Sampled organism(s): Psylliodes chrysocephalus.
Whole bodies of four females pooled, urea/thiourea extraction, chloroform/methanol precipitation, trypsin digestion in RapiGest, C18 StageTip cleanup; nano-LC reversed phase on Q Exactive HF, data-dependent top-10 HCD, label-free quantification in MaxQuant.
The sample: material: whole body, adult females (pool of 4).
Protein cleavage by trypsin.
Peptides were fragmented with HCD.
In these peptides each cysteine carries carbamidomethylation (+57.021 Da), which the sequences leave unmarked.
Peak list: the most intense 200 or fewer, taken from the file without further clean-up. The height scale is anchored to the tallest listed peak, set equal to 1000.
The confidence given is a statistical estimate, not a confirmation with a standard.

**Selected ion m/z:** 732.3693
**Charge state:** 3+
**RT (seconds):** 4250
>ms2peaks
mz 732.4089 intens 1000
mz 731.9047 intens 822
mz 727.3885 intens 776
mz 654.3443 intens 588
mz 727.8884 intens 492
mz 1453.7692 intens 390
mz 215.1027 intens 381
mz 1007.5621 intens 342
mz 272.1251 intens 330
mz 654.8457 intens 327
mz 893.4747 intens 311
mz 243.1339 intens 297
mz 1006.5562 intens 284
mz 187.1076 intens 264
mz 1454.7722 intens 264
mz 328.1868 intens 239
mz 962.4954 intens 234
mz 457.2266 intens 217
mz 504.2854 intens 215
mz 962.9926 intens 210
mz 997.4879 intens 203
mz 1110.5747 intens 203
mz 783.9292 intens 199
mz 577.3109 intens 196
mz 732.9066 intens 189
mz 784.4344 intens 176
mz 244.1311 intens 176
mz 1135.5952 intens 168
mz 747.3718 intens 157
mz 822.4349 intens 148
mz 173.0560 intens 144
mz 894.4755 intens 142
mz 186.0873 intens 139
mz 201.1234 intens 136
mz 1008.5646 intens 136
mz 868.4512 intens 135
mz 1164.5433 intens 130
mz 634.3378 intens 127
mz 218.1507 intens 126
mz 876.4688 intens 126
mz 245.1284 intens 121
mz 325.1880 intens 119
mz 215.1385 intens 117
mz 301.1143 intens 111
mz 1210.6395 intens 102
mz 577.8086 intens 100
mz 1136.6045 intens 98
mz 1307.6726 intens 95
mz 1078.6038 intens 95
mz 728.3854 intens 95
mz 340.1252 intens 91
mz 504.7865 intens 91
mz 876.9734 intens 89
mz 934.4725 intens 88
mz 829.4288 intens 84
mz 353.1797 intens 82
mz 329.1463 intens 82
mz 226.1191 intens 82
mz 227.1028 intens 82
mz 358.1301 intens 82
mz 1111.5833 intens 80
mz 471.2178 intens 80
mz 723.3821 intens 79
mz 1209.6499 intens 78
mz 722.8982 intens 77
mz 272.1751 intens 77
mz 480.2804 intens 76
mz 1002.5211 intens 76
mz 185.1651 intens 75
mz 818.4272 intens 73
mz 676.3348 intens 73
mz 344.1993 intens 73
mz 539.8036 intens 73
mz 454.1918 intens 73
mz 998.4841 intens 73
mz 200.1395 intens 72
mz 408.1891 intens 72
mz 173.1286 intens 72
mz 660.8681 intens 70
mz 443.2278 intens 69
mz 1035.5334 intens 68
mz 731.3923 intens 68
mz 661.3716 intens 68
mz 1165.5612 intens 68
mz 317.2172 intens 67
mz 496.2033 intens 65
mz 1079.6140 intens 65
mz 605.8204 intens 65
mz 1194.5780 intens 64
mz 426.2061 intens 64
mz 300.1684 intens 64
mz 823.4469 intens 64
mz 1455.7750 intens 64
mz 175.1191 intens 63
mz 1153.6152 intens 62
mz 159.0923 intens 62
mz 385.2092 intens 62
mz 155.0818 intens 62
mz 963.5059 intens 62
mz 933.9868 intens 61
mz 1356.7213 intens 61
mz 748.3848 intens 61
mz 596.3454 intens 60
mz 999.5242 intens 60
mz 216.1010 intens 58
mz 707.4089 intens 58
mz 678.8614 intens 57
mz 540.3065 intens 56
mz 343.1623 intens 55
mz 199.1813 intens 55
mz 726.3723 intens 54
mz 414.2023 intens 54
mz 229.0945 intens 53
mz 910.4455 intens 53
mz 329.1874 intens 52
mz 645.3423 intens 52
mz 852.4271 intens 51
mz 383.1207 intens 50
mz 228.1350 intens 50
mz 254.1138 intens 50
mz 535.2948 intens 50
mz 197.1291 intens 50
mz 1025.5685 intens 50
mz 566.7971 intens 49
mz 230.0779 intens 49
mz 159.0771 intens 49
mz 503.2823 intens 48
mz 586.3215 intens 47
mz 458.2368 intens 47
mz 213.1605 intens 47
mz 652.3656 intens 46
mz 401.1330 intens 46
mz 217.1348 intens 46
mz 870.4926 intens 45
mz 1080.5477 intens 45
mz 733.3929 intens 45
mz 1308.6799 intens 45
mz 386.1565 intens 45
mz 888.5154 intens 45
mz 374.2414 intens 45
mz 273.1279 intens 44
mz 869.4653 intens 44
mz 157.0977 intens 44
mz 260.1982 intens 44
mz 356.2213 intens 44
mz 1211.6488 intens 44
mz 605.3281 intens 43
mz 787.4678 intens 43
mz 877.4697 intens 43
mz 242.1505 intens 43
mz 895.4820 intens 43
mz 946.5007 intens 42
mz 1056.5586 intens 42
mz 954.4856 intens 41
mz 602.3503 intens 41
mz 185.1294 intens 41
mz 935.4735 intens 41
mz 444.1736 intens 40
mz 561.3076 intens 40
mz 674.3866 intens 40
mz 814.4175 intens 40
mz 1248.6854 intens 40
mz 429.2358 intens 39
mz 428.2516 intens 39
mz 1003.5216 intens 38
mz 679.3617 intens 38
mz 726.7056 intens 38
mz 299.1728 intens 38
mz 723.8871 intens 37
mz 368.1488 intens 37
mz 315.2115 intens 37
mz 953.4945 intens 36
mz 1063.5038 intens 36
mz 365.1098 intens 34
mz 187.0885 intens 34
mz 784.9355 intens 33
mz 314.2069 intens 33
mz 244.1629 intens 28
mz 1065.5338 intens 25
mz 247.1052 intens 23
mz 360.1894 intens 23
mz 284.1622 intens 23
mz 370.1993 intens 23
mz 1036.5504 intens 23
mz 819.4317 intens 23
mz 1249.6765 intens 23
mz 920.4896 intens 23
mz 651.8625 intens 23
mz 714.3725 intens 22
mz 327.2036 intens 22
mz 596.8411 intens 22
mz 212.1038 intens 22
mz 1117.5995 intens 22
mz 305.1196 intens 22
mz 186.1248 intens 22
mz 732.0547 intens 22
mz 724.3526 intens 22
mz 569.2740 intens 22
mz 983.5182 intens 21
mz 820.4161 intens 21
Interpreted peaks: 260.1982 = y_2, 374.2414 = y_3, 503.2823 = y_4, 602.3503 = y_5, 868.4512 = y_7, 997.4879 = y_8, 1110.5747 = y_9, 1209.6499 = y_10, 605.3281 = y_10^2, 1356.7213 = y_11, 678.8614 = y_11^2, 1453.7692 = y_12, 727.3885 = y_12^2, 783.9292 = y_13^2, 876.4688 = y_15^2, 933.9868 = y_16^2, 962.4954 = y_17^2, 173.0560 = b_2, 272.1251 = b_3, 329.1463 = b_4, 444.1736 = b_5, 714.3725 = y_6-NH3, 953.4945 = y_17-H2O^2, 254.1138 = b_3-H2O, 724.3526 = b_14-NH3^2, 244.1311 = a_3, 726.3723 = p-H2O^3, 230.0779 = internal-GDG, 299.1728 = internal-GQL, 301.1143 = internal-DGQ, 343.1623 = internal-VEN, 344.1993 = internal-PFV, 586.3215 = internal-PFVIE, 723.3821 = internal-PFVIEH, 273.1279 = b_3+i, 679.3617 = y_11^2+i, 726.7056 = p-H2O^3+i, 727.8884 = y_12^2+i, 728.3854 = y_12^2+2i, 784.4344 = y_13^2+i, 784.9355 = y_13^2+2i, 876.9734 = y_15^2+i, 877.4697 = y_15^2+2i, 962.9926 = y_17^2+i, 998.4841 = y_8+i, 1111.5833 = y_9+i, 1454.7722 = y_12+i, 1455.7750 = y_12+2i
Leading candidate: DGVGDGQLPFVIEHEVENIK
Certainty: very high
Modifications: none
Explained intensity: 30%
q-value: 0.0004